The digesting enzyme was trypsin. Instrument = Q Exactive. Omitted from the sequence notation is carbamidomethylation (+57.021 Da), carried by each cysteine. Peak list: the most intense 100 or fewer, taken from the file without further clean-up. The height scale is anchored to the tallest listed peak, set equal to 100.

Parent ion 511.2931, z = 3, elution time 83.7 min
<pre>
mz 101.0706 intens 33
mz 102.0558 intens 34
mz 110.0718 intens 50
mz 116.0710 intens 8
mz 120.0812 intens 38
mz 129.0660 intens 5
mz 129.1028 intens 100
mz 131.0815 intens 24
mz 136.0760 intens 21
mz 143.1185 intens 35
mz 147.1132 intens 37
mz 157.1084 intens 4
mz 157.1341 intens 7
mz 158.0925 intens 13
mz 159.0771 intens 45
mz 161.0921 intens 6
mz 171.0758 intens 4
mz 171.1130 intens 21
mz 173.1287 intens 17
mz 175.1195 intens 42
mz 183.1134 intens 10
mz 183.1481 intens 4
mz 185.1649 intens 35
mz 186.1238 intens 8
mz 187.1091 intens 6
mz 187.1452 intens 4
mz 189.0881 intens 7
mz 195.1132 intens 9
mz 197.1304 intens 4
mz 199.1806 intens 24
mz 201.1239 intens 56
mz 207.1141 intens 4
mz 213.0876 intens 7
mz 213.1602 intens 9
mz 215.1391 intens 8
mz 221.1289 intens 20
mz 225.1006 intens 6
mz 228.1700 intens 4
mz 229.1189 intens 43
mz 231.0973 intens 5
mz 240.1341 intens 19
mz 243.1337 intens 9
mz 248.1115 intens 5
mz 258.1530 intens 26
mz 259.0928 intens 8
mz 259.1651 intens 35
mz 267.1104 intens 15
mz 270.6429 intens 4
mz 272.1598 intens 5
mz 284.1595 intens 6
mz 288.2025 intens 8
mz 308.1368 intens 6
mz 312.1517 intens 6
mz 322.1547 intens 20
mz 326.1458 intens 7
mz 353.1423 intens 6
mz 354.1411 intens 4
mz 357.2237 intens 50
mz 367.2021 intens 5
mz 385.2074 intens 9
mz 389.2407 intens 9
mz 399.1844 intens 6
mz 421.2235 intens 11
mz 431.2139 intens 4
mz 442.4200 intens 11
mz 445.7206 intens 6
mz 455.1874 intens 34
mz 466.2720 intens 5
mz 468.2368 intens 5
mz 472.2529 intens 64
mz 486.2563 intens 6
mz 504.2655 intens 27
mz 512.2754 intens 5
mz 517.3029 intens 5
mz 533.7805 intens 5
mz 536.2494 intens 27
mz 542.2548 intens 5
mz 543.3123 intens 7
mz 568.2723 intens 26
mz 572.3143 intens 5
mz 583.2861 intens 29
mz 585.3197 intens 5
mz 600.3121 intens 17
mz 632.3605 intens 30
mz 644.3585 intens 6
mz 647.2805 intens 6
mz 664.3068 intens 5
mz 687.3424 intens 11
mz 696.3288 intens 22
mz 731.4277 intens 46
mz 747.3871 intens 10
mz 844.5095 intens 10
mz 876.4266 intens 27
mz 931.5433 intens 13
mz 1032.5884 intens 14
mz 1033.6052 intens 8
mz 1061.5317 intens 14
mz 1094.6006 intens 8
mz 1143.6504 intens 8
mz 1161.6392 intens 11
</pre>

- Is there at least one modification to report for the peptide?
  Nope.

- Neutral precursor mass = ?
  Multiplying (m/z − 1.00728) by 3 gives a neutral mass of 1530.857 Da.

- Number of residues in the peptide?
  Residues: 14.

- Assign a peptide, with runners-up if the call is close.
    TGIVETSIVKDIEK (99%)

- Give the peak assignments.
  m/z 129.1028: y1-H2O
m/z 731.4277: y6
m/z 159.0771: b2
m/z 147.1132: y1
m/z 102.0558: imm(E)
m/z 632.3605: y5
m/z 504.2655: y4
m/z 131.0815: a2
m/z 1032.5884: y9
m/z 931.5433: y8
m/z 1161.6392: y10
m/z 844.5095: y7
m/z 389.2407: y3
m/z 486.2563: y4-H2O
m/z 572.3143: b11++
m/z 466.2720: y8++
m/z 272.1598: b3